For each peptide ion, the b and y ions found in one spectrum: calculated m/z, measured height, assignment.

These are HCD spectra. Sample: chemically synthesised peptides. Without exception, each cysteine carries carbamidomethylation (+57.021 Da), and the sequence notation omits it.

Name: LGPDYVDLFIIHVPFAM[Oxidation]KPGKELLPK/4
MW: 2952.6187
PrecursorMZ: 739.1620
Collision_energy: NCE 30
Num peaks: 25
147.113 17 y1
171.113 16 b2
244.166 65 y2
268.166 5 b3
357.250 3 y3
383.193 6 b4
441.276 6 y8++
546.256 4 b5
692.369 20 b12++
732.099 6 y19+++
736.421 100 y13++
770.441 28 y20+++
785.955 19 y14++
803.464 23 y21+++
854.484 36 y15++
857.818 12 y22+++
873.435 6 b8
881.545 40 y8
896.161 12 y23+++
899.482 5 b16++
911.026 22 y16++
928.512 7 y24+++
947.519 12 y25+++
967.568 15 y17++
1020.504 6 b9

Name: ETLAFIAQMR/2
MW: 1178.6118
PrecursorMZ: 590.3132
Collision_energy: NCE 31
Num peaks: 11
175.119 23 y1
231.098 7 b2
344.182 15 b3
415.219 7 b4
434.218 9 y3
505.255 89 y4
562.287 7 b5
618.339 80 y5
765.408 100 y6
836.445 74 y7
949.529 32 y8

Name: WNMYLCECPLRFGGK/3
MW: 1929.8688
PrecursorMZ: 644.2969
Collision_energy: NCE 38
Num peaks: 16
147.113 48 y1
204.134 12 y2
261.156 16 y3
301.130 39 b2
408.224 19 y4
467.750 13 y8++
564.325 24 y5
612.287 23 y10++
668.829 12 y11++
677.409 6 y6
750.360 6 y12++
774.462 100 y7
934.493 51 y8
1063.535 38 y9
1223.566 42 y10
1336.650 24 y11

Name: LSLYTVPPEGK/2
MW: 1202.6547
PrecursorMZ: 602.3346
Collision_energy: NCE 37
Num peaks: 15
147.113 2 y1
201.123 11 b2
204.134 6 y2
264.145 1 y5++
314.207 1 b3
333.177 2 y3
430.230 14 y4
477.271 1 b4
527.282 100 y5
578.318 1 b5
626.351 6 y6
727.398 5 y7
890.462 4 y8
1003.546 1 y9
1090.578 1 y10

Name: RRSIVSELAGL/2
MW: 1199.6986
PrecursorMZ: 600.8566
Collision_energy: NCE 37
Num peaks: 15
132.102 15 y1
189.123 23 y2
260.160 6 y3
306.701 4 b5++
313.210 2 b2
350.217 5 b6++
414.738 100 b7++
471.280 44 b8++
506.799 32 b9++
513.326 3 b4
535.309 19 b10++
828.469 9 b7
941.553 6 b8
1012.590 2 b9
1069.611 2 b10